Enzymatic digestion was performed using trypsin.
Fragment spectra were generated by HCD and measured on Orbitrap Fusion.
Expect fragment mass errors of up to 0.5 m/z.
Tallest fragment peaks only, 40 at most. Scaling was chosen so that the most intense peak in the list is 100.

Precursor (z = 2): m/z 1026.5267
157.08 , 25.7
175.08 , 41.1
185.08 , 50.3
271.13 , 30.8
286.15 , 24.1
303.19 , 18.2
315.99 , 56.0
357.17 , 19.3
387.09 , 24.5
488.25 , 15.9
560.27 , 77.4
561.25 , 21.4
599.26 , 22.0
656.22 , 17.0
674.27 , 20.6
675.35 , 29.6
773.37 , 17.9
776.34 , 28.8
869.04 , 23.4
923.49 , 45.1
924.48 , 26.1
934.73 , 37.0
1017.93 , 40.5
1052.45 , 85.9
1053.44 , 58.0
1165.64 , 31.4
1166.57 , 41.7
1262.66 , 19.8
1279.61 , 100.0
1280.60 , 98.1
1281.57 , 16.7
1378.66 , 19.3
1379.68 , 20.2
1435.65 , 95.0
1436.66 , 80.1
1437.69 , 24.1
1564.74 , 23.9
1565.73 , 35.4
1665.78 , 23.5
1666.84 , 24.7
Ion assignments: y1 +R 175.08 | y2 +K 303.19 | y5 +SGI 560.27 | y6 +D 675.35 | y7 +T 776.34 | y8 +F 923.49 | y9 +E 1052.45 | y10 +I 1165.64 | y11 +N 1279.61 | y12 +V 1378.66 | y13 +G 1435.65 | y14 +E 1564.74 | y15 +T 1665.78 | y16^2 +A 869.04 | y17^2 +M 934.73 | b2 +AL 185.08 | b3 +M 315.99 | b4 +A 387.09 | b5 +T 488.25 | b7 +EG 674.27 | b8 +V 773.37 | y2-NH3 286.15 | y11-NH3 1262.66 | b6-H2O 599.26 | b7-H2O 656.22 | a2 or y1-H2O 157.08 | prec-H2O^2 1017.93 | y5 13C 561.25 | y8 13C 924.48 | y9 13C 1053.44 | y11 13C 1280.60 | y12 13C 1379.68 | y13 13C 1436.66 | y15 13C 1666.84
Top hit: ALMATEGVNIEFTDSGIKR
How sure: high
PTMs: none | Molecular formula: C88H146N24O30S | Calculated monoisotopic mass: 2051.0357 Da | Precursor error: +1.5 ppm | Observed mass: 2051.039 Da | Stretches of unproven order: A1-L2, S15-I17